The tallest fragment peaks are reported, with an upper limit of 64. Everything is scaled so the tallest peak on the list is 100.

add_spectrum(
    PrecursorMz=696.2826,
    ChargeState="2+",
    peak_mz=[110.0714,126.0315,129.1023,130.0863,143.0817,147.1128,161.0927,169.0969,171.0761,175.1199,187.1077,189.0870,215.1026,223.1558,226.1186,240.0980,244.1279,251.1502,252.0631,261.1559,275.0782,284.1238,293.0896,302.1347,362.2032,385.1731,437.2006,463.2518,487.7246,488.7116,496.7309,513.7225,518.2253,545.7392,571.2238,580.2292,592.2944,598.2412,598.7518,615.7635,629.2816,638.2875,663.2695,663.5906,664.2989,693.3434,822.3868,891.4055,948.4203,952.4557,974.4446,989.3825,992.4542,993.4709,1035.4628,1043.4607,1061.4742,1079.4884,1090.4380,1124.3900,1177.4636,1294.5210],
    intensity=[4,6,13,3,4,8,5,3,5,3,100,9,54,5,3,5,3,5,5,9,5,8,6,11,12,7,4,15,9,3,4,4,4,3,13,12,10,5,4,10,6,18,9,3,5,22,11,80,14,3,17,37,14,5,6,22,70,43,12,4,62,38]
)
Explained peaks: 147.1128 is y1, 261.1559 is y2, 362.2032 is y3, 463.2518 is y4, 592.2944 is y5, 693.3434 is y6, 822.3868 is y7, 989.3825 is y8, 1090.4380 is y9, 1177.4636 is y10, 215.1026 is b2, 302.1347 is b3, 129.1023 is y1-H2O, 130.0863 is y1-NH3, 244.1279 is y2-NH3, 891.4055 is y8-H3PO4, 992.4542 is y9-H3PO4, 496.7309 is y9-H3PO4 2+, 1079.4884 is y10-H3PO4, 580.2292 is y10-H2O 2+, 284.1238 is b3-H2O, 385.1731 is b4-H2O, 187.1077 is a2, 161.0927 is internal ST-CO, 171.0761 is internal ST-H2O, 189.0870 is internal ST
Match: DVSTS[+79.9663]ETETTNK
ID confidence: very high, 99%
Molecular formula: C51H87N14O29P | Theoretical neutral mass: 1390.5501 Da | Precursor error: +0.4 ppm | Source protein: HMG box domain-containing protein (A0A913WWZ3) | Species: Exaiptasia diaphana | Order not shown by the fragments: D1-V2

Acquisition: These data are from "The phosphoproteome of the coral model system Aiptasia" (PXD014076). The sample material stems from Exaiptasia diaphana. The sample: material: whole anemones; extract: TiO2 phosphopeptide enrichment after high pH fractionation. The peptides result from digestion with trypsin. The peak lists were processed by MaxQuant, which moves fragments of known charge to their 1+ m/z.